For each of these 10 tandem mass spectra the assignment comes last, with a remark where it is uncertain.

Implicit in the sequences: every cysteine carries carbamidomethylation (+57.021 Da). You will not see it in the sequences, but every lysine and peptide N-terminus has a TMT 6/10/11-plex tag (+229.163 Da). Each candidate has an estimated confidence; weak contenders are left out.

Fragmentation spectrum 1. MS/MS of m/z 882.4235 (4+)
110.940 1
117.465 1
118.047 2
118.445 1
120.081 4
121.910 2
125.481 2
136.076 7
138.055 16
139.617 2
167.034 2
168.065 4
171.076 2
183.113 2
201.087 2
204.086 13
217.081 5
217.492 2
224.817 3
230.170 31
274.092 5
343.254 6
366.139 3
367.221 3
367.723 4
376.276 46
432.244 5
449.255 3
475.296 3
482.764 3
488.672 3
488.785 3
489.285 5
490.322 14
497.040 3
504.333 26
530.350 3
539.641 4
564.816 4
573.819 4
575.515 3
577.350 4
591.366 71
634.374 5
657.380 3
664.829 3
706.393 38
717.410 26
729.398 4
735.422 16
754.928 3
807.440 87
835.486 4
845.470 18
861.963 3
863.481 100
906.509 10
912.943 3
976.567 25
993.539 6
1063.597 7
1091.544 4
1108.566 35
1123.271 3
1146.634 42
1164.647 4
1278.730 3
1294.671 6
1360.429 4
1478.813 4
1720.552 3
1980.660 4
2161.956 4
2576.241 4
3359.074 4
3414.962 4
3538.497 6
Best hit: LFSGTQISTIAESEDS[Phospho]QESVDSVTDSQK [0.45]; else LFSGTQISTIAES[Phospho]EDSQESVDSVTDSQK [0.40]; else LFSGTQIST[Phospho]IAESEDSQESVDSVTDSQK [0.10]
The peaks do not settle the modification site.
Peak assignments for the leading candidate:
| m/z | ion |
|---|---|
| 376.276 | y1+ |
| 504.333 | y2+ |
| 591.366 | y3+ |
| 706.393 | y4+ |
| 807.440 | y5+ |
| 906.509 | y6+ |
| 993.539 | y7+ |
| 1108.566 | y8+ |
| 1294.671 | y10+ |
| 343.254 | b1+ |
| 490.322 | b2+ |
| 577.350 | b3+ |
| 634.374 | b4+ |
| 735.422 | b5+ |
| 863.481 | b6+ |
| 976.567 | b7+ |
| 1063.597 | b8+ |
| 1164.647 | b9+ |
| 1091.544 | y8-NH3+ |
| 717.410 | b5-H2O+ |
| 845.470 | b6-H2O+ |
| 1146.634 | b9-H2O+ |
| 835.486 | a6+ |
| 201.087 | internal AE |
| 217.081 | internal ES |
| 120.081 | Imm-F |
| 230.170 | whole tag |

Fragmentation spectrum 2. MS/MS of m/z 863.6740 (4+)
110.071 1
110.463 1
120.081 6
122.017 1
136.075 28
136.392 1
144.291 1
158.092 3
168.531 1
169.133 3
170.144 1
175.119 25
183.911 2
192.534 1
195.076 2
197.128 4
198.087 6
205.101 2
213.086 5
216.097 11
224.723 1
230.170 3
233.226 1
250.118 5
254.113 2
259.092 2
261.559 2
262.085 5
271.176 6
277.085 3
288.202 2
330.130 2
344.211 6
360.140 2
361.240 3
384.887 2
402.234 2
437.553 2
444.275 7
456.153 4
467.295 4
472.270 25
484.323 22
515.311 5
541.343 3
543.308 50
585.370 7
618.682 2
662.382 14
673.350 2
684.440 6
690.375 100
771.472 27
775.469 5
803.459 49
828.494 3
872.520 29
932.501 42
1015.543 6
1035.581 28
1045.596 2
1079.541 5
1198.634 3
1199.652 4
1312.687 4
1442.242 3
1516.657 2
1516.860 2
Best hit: NQAFIEM[Oxidation]NTEEAANTMVNYYTSVTPVLR [0.85]; else NQAFIEMNTEEAANTM[Oxidation]VNYYTSVTPVLR [0.10]
The peaks do not settle the modification site.
Precursor error: +0.9 ppm
Peak assignments for the leading candidate:
| m/z | ion |
|---|---|
| 175.119 | y1+ |
| 288.202 | y2+ |
| 484.323 | y4+ |
| 585.370 | y5+ |
| 684.440 | y6+ |
| 771.472 | y7+ |
| 872.520 | y8+ |
| 1035.581 | y9+ |
| 1198.634 | y10+ |
| 1312.687 | y11+ |
| 344.211 | b1+ |
| 472.270 | b2+ |
| 543.308 | b3+ |
| 690.375 | b4+ |
| 803.459 | b5+ |
| 932.501 | b6+ |
| 1079.541 | b7+ |
| 158.092 | y1-NH3+ |
| 271.176 | y2-NH3+ |
| 467.295 | y4-NH3+ |
| 673.350 | b4-NH3+ |
| 1015.543 | b7-CH4SO+ |
| 444.275 | a2+ |
| 515.311 | a3+ |
| 662.382 | a4+ |
| 775.469 | a5+ |
| 169.133 | internal PV-CO |
| 197.128 | internal PV |
| 198.087 | internal NT-H2O |
| 216.097 | internal NT |
| 259.092 | internal EE |
| 262.085 | internal M[Oxidation]N |
| 277.085 | internal EM[Oxidation] |
| 330.130 | internal EEA |
| 360.140 | internal TEE |
| 120.081 | Imm-F |
| 136.075 | Imm-Y |
| 230.170 | whole tag |

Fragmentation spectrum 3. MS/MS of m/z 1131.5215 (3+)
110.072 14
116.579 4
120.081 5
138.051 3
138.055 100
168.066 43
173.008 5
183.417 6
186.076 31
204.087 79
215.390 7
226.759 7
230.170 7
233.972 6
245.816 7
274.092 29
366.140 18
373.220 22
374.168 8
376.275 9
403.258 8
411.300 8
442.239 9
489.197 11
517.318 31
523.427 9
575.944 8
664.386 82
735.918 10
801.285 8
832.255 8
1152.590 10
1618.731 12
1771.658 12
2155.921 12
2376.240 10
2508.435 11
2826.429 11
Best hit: SSLFPFEDAFLDDSHGDQALSSGLSS[Phospho]PTR [0.55]
Peak assignments:
| m/z | ion |
|---|---|
| 373.220 | y3+ |
| 517.318 | b3+ |
| 664.386 | b4+ |
| 1152.590 | b8+ |
| 442.239 | y4-H3PO4+ |
| 374.168 | internal PFE |
| 489.197 | internal PFED |
| 110.072 | Imm-H |
| 120.081 | Imm-F |
| 230.170 | whole tag |

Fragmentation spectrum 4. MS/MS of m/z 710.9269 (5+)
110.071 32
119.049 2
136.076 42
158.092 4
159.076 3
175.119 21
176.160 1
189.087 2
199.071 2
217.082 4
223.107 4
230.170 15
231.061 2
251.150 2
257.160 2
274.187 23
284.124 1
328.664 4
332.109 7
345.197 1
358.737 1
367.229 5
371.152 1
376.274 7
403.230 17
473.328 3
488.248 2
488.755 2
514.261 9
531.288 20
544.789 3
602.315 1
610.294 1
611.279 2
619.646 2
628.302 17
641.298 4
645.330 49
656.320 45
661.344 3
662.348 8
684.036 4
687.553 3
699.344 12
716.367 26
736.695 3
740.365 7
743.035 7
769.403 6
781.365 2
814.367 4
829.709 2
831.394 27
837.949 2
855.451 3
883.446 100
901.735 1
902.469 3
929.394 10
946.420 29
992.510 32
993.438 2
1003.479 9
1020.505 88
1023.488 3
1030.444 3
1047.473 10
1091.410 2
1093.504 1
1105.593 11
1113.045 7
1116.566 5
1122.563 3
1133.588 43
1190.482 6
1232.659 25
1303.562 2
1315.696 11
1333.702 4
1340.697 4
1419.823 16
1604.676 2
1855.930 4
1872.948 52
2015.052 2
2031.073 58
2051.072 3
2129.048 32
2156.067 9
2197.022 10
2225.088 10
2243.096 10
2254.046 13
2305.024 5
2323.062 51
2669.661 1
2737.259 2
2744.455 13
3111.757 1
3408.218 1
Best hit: HSSDINHLVTQGRES[Phospho]PEGSYTDDANQEVR [0.95]
Precursor error: +0.6 ppm
Peak assignments:
| m/z | ion |
|---|---|
| 175.119 | y1+ |
| 274.187 | y2+ |
| 403.230 | y3+ |
| 531.288 | y4+ |
| 645.330 | y5+ |
| 716.367 | y6+ |
| 831.394 | y7+ |
| 946.420 | y8+ |
| 1047.473 | y9+ |
| 367.229 | b1+ |
| 656.320 | b4+ |
| 328.664 | b4++ |
| 769.403 | b5+ |
| 883.446 | b6+ |
| 1020.505 | b7+ |
| 1133.588 | b8+ |
| 1232.659 | b9+ |
| 1333.702 | b10+ |
| 837.949 | b13++ |
| 902.469 | b14++ |
| 2197.022 | b17+ |
| 2254.046 | b18+ |
| 158.092 | y1-NH3+ |
| 257.160 | y2-NH3+ |
| 514.261 | y4-NH3+ |
| 628.302 | y5-NH3+ |
| 699.344 | y6-NH3+ |
| 814.367 | y7-NH3+ |
| 929.394 | y8-NH3+ |
| 1030.444 | y9-NH3+ |
| 1003.479 | b7-NH3+ |
| 1116.566 | b8-NH3+ |
| 1315.696 | b10-H2O+ |
| 1872.948 | b15-H3PO4+ |
| 2156.067 | b18-H3PO4+ |
| 2243.096 | b19-H3PO4+ |
| 2323.062 | b19-H2O+ |
| 2737.259 | b23-H3PO4+ |
| 855.451 | a6+ |
| 992.510 | a7+ |
| 1105.593 | a8+ |
| 189.087 | internal TD-CO |
| 199.071 | internal TD-H2O |
| 217.082 | internal TD |
| 231.061 | internal DD |
| 251.150 | internal HL |
| 284.124 | internal PEG |
| 332.109 | internal TDD |
| 110.071 | Imm-H |
| 136.076 | Imm-Y |
| 230.170 | whole tag |

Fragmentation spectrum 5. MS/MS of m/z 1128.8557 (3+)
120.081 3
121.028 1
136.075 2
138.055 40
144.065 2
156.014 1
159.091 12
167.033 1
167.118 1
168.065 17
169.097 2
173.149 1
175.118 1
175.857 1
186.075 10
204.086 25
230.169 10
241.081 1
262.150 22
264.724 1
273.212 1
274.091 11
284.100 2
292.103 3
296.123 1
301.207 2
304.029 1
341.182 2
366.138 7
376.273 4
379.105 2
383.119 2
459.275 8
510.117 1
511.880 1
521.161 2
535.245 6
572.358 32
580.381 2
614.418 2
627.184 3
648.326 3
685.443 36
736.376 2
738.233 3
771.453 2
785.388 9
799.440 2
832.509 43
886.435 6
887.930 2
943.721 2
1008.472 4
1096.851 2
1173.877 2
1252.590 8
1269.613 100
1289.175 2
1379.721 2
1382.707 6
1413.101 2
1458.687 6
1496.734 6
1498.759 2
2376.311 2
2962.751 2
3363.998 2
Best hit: ASALLFSS[Phospho]DEEDQWNIPASQTHLASDSR [0.75]; else ASALLFS[Phospho]SDEEDQWNIPASQTHLASDSR [0.20]
The peaks do not settle the modification site.
Peak assignments for the leading candidate:
| m/z | ion |
|---|---|
| 175.118 | y1+ |
| 262.150 | y2+ |
| 535.245 | y5+ |
| 648.326 | y6+ |
| 785.388 | y7+ |
| 886.435 | y8+ |
| 1269.613 | y12+ |
| 1382.707 | y13+ |
| 1496.734 | y14+ |
| 301.207 | b1+ |
| 459.275 | b3+ |
| 572.358 | b4+ |
| 685.443 | b5+ |
| 832.509 | b6+ |
| 1252.590 | y12-NH3+ |
| 273.212 | a1+ |
| 169.097 | internal PA |
| 120.081 | Imm-F |
| 159.091 | Imm-W |
| 230.169 | whole tag |

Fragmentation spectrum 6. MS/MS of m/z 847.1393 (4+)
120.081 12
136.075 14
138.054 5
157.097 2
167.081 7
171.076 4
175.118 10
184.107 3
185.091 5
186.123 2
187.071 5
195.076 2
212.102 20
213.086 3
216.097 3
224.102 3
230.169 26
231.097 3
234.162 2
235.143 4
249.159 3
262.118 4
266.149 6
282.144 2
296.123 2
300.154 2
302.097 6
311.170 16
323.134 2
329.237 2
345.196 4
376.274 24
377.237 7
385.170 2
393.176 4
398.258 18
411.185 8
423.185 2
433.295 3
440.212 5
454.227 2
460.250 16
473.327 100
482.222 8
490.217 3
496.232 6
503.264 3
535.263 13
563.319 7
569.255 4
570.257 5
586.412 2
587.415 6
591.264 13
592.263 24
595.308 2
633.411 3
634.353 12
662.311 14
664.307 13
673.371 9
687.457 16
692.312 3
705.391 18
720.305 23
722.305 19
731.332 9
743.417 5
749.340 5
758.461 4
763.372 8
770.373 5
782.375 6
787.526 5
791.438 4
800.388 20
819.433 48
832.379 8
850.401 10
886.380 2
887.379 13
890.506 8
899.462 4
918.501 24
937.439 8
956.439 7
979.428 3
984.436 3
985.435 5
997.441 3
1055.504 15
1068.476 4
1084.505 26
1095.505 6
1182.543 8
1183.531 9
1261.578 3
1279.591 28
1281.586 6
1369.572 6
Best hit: VS[Phospho]PSSTEADGELYVFNTPSGTSSVETQMR [0.99]
Precursor error: +0.3 ppm
Peak assignments:
| m/z | ion |
|---|---|
| 175.118 | y1+ |
| 535.263 | y4+ |
| 664.307 | y5+ |
| 763.372 | y6+ |
| 850.401 | y7+ |
| 937.439 | y8+ |
| 1095.505 | y10+ |
| 1182.543 | y11+ |
| 1279.591 | y12+ |
| 329.237 | b1+ |
| 496.232 | b2+ |
| 997.441 | b7+ |
| 1068.476 | b8+ |
| 1369.572 | b11+ |
| 1261.578 | y12-H2O+ |
| 398.258 | b2-H3PO4+ |
| 662.311 | b4-H2O+ |
| 749.340 | b5-H2O+ |
| 899.462 | b7-H3PO4+ |
| 979.428 | b7-H2O+ |
| 282.144 | internal GEL-H2O |
| 300.154 | internal GEL |
| 302.097 | internal DGE |
| 120.081 | Imm-F |
| 136.075 | Imm-Y |
| 230.169 | whole tag |

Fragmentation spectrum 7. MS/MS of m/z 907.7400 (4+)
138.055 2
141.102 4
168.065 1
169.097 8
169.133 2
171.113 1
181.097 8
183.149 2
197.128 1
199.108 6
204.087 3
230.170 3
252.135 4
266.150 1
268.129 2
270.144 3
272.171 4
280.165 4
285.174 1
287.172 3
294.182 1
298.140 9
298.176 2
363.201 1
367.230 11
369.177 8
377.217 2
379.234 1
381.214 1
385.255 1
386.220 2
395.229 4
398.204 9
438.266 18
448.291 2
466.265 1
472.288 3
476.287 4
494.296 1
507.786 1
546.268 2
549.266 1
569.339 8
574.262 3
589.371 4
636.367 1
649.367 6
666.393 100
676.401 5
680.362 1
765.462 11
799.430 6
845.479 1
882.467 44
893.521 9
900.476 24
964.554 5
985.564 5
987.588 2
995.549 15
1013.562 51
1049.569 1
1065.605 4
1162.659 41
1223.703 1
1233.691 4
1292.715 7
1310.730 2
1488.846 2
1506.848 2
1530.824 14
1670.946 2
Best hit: HAPTYTIPLSPVLS[Phospho]PTLPAEAPTAQVPPSLPR [0.85]; else HAPTYTIPLSPVLSPT[Phospho]LPAEAPTAQVPPSLPR [0.10]
The peaks do not settle the modification site.
Precursor error: -0.2 ppm
Peak assignments for the leading candidate:
| m/z | ion |
|---|---|
| 272.171 | y2+ |
| 385.255 | y3+ |
| 472.288 | y4+ |
| 569.339 | y5+ |
| 285.174 | y5++ |
| 666.393 | y6+ |
| 765.462 | y7+ |
| 893.521 | y8+ |
| 964.554 | y9+ |
| 1065.605 | y10+ |
| 1162.659 | y11+ |
| 1233.691 | y12+ |
| 1530.824 | y15+ |
| 367.230 | b1+ |
| 438.266 | b2+ |
| 636.367 | b4+ |
| 799.430 | b5+ |
| 900.476 | b6+ |
| 1013.562 | b7+ |
| 1223.703 | b9+ |
| 1310.730 | b10+ |
| 1506.848 | b12+ |
| 1049.569 | b17++ |
| 649.367 | y6-NH3+ |
| 882.467 | b6-H2O+ |
| 995.549 | b7-H2O+ |
| 1292.715 | b10-H2O+ |
| 1488.846 | b12-H2O+ |
| 985.564 | a7+ |
| 141.102 | internal AP-CO |
| 169.097 | internal AP |
| 169.133 | internal PV-CO |
| 171.113 | internal PT-CO |
| 181.097 | internal PT-H2O |
| 197.128 | internal PV |
| 199.108 | internal PT |
| 252.135 | internal APT-H2O |
| 270.144 | internal APT |
| 280.165 | internal PLS-H2O |
| 294.182 | internal VPP |
| 298.140 | internal PAE |
| 298.176 | internal PLS |
| 369.177 | internal PAEA |
| 381.214 | internal VPPS |
| 395.229 | internal PLSP |
| 398.204 | internal PTAQ |
| 494.296 | internal PLSPV |
| 574.262 | internal PVLS[Phospho]P |
| 230.170 | whole tag |

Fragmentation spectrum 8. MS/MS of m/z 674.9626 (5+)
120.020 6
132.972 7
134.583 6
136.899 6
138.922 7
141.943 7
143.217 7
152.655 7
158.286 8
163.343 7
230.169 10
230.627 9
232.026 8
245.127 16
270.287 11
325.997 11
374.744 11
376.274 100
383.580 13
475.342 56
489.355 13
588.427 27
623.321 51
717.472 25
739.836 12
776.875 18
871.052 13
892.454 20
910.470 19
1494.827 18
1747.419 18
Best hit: YTELSSPFVTESQQDALLQGMVELVK [0.60]
Peak assignments:
| m/z | ion |
|---|---|
| 376.274 | y1+ |
| 475.342 | y2+ |
| 588.427 | y3+ |
| 717.472 | y4+ |
| 623.321 | b3+ |
| 910.470 | b6+ |
| 892.454 | b6-H2O+ |
| 245.127 | internal PF |
| 230.169 | whole tag |

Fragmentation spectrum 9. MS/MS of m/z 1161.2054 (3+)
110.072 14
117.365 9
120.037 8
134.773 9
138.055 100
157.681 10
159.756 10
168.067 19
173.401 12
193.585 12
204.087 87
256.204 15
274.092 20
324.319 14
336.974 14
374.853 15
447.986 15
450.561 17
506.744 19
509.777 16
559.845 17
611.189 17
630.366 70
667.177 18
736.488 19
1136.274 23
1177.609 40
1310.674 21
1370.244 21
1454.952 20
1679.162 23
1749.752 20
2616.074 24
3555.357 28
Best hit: SLAEPGCPTHGSAESPSTAAS[Phospho]PTTSVSSLTER [0.30]; else SLAEPGCPTHGSAES[Phospho]PSTAASPTTSVSSLTER [0.15]; else SLAEPGCPTHGS[Phospho]AESPSTAASPTTSVSSLTER [0.05]
The peaks do not settle the modification site.
Peak assignments for the leading candidate:
| m/z | ion |
|---|---|
| 1177.609 | y11+ |
| 630.366 | b4+ |
| 110.072 | Imm-H |

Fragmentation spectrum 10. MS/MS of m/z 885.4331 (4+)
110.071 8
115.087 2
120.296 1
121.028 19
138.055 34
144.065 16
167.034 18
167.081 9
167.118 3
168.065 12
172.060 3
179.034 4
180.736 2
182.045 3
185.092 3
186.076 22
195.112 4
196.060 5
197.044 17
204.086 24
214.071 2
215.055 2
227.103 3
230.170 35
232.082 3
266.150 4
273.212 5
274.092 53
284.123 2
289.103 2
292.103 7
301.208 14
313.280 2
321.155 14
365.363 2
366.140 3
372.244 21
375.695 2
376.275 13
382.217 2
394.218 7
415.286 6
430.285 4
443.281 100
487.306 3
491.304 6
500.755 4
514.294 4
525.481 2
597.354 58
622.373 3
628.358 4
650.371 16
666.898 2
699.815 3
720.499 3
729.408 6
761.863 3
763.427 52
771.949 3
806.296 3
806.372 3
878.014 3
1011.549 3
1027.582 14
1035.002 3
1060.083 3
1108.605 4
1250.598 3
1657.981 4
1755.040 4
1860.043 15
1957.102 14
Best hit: SLGYHGS[Phospho]SYSPEGVEPVSPVSSPSLTHDK [0.35]; else SLGYHGSS[Phospho]YSPEGVEPVSPVSSPSLTHDK [0.35]; else SLGYHGSSYSPEGVEPVS[Phospho]PVSSPSLTHDK [0.05]; else SLGYHGSSYS[Phospho]PEGVEPVSPVSSPSLTHDK [0.05]
The peaks do not settle the modification site.
Peak assignments for the leading candidate:
| m/z | ion |
|---|---|
| 376.275 | y1+ |
| 491.304 | y2+ |
| 628.358 | y3+ |
| 729.408 | y4+ |
| 430.285 | b2+ |
| 487.306 | b3+ |
| 650.371 | b4+ |
| 394.218 | b5++ |
| 500.755 | b8-H3PO4++ |
| 1250.598 | b10-H3PO4+ |
| 622.373 | a4+ |
| 110.071 | Imm-H |
| 230.170 | whole tag |

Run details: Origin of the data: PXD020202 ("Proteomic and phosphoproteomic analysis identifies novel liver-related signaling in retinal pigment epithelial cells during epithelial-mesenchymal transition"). In terms of species, the sample is from Homo sapiens. Peptides were produced with trypsin as the protease. Spectra from Q Exactive. Peaks come from MaxQuant's processed lists, in which most multiply charged fragments are given as 1+.